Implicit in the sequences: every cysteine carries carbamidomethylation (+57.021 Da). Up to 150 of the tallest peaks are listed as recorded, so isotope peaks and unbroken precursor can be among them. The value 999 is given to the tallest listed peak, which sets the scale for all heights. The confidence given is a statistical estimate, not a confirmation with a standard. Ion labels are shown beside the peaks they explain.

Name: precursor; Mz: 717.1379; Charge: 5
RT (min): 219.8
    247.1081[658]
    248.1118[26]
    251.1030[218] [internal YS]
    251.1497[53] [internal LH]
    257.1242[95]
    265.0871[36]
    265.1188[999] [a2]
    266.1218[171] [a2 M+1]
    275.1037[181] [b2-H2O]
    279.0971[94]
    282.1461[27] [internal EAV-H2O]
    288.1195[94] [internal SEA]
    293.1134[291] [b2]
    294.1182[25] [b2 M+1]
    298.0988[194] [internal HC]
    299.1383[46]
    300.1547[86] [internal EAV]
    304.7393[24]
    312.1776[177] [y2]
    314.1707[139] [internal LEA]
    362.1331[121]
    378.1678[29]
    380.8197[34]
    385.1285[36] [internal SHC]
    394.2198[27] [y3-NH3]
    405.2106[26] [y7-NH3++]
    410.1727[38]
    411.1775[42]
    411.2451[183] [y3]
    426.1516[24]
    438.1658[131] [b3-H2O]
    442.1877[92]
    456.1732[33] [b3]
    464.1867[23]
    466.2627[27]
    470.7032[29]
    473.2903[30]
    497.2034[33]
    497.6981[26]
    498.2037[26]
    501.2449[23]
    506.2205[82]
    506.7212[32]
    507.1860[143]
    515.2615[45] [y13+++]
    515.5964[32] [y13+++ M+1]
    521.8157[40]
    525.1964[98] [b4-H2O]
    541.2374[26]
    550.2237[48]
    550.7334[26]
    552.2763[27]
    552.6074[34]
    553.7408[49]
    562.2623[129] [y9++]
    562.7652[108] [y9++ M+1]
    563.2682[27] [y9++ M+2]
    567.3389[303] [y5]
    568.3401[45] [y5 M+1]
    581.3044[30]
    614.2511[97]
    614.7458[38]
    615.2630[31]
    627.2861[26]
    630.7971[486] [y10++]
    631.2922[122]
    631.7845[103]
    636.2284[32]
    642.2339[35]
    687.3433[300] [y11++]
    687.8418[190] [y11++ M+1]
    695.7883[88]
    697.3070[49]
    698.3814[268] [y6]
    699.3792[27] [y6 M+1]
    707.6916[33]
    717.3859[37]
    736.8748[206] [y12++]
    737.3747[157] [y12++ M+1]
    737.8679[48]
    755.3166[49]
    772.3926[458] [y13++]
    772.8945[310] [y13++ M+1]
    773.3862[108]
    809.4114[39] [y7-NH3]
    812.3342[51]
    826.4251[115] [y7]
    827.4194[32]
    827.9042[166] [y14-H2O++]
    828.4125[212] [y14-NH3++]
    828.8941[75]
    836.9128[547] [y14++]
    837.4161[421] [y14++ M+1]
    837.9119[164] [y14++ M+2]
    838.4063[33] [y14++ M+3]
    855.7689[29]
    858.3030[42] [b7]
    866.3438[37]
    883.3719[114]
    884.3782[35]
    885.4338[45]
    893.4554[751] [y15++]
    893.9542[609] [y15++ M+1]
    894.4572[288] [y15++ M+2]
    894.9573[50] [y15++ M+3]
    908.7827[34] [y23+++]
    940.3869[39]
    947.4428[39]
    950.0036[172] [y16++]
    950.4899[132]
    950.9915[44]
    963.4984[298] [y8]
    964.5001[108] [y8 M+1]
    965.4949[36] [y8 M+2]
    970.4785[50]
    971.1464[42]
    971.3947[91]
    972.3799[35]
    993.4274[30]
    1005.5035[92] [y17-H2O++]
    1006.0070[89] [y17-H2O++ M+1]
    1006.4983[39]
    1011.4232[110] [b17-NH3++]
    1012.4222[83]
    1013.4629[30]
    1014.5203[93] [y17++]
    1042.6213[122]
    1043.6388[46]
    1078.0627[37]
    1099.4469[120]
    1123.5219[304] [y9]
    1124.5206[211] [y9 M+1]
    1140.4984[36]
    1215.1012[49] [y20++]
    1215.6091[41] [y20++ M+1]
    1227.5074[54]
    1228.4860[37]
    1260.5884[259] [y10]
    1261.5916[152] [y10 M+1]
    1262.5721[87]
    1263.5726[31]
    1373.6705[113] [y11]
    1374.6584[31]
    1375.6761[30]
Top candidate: EYYSEADASHCIQQ[Deamidated]ILEAVLHCHQMGVVHR
Est. probability: 0.55
Other possibilities: EYYSEADASHCIQQILEAVLHCHQMGVVHR selected as M+1 [0.35]
A deamidated peptide is hard to tell from a heavier isotope of the unmodified one.
Measured neutral mass: 3580.653 Da

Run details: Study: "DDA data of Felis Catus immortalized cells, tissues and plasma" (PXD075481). In terms of species, the sample is from Felis catus. Conditions of this sample: material: brain tissue; health: healthy. Digest: trypsin. Spectra from Q Exactive HF, fragmentation method HCD.